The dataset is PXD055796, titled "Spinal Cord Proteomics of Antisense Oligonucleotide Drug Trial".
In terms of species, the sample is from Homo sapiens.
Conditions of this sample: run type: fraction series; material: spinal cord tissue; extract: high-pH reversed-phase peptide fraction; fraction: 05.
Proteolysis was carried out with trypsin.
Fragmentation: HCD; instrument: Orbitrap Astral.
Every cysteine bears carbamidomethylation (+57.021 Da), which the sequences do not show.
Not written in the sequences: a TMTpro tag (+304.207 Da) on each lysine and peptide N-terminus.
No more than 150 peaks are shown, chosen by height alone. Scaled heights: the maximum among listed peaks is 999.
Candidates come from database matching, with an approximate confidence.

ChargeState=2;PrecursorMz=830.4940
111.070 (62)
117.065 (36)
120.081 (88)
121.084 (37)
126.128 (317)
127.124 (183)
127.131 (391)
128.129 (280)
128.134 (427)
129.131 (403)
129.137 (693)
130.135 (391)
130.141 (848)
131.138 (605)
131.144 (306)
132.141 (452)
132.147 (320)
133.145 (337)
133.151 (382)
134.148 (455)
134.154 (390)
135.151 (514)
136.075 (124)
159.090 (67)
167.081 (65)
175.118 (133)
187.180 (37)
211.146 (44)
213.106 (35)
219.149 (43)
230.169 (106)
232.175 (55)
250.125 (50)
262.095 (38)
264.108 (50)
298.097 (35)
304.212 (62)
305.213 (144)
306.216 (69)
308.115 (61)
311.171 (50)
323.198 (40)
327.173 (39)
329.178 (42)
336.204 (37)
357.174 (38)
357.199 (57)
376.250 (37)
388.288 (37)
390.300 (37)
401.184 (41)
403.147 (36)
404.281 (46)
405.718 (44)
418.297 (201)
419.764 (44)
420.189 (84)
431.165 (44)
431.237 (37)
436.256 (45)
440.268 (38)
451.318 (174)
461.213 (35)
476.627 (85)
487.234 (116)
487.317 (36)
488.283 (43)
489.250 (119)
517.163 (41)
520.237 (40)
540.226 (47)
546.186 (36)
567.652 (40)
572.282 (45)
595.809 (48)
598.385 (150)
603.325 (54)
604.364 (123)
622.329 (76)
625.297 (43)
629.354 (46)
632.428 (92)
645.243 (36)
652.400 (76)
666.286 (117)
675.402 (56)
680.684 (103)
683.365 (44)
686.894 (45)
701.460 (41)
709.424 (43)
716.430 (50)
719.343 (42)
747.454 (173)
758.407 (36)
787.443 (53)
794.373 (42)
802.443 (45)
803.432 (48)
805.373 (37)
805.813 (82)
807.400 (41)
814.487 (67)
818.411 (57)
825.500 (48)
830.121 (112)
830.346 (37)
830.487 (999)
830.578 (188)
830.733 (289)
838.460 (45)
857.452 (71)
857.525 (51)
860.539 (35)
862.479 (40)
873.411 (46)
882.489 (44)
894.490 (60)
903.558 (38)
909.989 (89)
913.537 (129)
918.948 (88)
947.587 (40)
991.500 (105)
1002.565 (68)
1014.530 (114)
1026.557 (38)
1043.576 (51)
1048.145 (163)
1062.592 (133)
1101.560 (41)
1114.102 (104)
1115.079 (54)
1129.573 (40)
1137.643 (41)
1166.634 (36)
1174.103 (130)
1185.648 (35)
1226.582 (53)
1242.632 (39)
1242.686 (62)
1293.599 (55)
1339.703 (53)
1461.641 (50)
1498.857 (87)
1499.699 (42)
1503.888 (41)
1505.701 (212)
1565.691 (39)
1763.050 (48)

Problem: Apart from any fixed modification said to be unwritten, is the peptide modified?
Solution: The answer is no.

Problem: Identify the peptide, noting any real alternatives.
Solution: LITDISDFK
Posterior probability: 0.99
Other possibilities: n/a

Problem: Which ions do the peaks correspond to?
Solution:
imm F: 120.081
reporter: 126.128
reporter: 127.124
reporter: 127.131
reporter: 128.129
reporter: 128.134
reporter: 129.131
reporter: 129.137
reporter: 130.135
reporter: 130.141
reporter: 131.138
reporter: 131.144
reporter: 132.141
reporter: 132.147
reporter: 133.145
reporter: 133.151
reporter: 134.148
reporter: 134.154
reporter: 135.151
whole tag: 305.213
whole tag+i: 306.216
a1: 390.300
b1: 418.297
y1: 451.318
y2: 598.385
b3: 632.428
b4: 747.454
precursor²⁺: 830.487
b5: 860.539
b7: 1062.592
y8: 1242.686